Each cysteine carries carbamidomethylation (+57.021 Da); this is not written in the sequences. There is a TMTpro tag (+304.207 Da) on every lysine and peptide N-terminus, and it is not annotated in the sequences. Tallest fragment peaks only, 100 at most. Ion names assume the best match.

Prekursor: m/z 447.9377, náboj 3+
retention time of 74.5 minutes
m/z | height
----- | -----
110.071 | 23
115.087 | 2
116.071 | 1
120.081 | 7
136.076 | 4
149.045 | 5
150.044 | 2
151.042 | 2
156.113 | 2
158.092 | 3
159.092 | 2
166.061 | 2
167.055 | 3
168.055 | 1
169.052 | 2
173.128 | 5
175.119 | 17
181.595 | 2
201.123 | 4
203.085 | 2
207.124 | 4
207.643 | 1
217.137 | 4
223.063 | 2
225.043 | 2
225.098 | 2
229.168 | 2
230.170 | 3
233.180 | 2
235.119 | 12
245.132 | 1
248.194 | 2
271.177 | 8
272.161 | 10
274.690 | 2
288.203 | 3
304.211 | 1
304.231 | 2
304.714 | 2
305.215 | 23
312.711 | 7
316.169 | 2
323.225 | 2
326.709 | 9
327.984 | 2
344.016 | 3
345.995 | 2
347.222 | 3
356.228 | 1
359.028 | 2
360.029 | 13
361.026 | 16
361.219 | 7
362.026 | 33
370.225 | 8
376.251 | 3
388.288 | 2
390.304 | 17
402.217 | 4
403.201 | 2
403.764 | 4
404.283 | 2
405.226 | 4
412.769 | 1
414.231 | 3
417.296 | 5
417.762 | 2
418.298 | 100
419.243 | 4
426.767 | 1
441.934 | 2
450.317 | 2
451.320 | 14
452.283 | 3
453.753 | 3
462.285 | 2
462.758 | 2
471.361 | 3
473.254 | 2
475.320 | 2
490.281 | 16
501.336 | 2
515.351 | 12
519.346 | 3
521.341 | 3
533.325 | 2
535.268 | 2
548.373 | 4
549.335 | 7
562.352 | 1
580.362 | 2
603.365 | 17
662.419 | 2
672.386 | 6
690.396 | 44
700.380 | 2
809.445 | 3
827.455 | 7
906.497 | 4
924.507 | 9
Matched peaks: 175.119 = y1 +R | 288.203 = y2 +I | 419.243 = y3 +M | 490.281 = y4 +A | 603.365 = y5 +L | 690.396 = y6 +S | 827.455 = y7 +H | 414.231 = y7(2+) | 924.507 = y8 +P | 462.758 = y8(2+) | 418.298 = b1 +L | 515.351 = b2 +P | 326.709 = b3(2+) +H | 370.225 = b4(2+) +S | 426.767 = b5(2+) +L | 462.285 = b6(2+) +A | 158.092 = y1-17 | 271.177 = y2-17 | 402.217 = y3-17 | 473.254 = y4-17 | 672.386 = y6-18 | 809.445 = y7-18 | 405.226 = y7-18(2+) | 906.497 = y8-18 | 453.753 = y8-18(2+) | 361.219 = b4-18(2+) | 417.762 = b5-18(2+) | 390.304 = a1 | 441.934 = parent-18(3+) | 173.128 = internal-SL-28 | 201.123 = internal-SL | 203.085 = internal-AM | 207.124 = internal-PH-28 | 217.137 = internal-MI-28 | 225.098 = internal-HS | 235.119 = internal-PH | 245.132 = internal-MI | 272.161 = internal-SLA | 316.169 = internal-LAM | 403.201 = internal-SLAM | 110.071 = imm. H | 305.215 = intact tag
Peptide: LPHSLAMIR 99%
Molecular formula: C54[13C]7H105N15[15N]2O14S
Calculated monoisotopic mass: 1340.7923 Da
Intensity explained: 66%
Precursor neutral mass: 1340.791 Da
Order not fixed by the main ion series: none

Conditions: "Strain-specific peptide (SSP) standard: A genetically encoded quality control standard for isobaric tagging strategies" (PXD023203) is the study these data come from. The sample originates from Mus musculus. Sample details: material: liver; mixed channels: liver from 8 mouse strains (129S1/SvImJ, A/J, C57BL/6J, CAST/EiJ, NOD/ShiLtJ, NZO/HlLtJ, PWK/PhJ, WSB/EiJ). Digest: trypsin. Spectra were recorded on Orbitrap Eclipse using HCD fragmentation.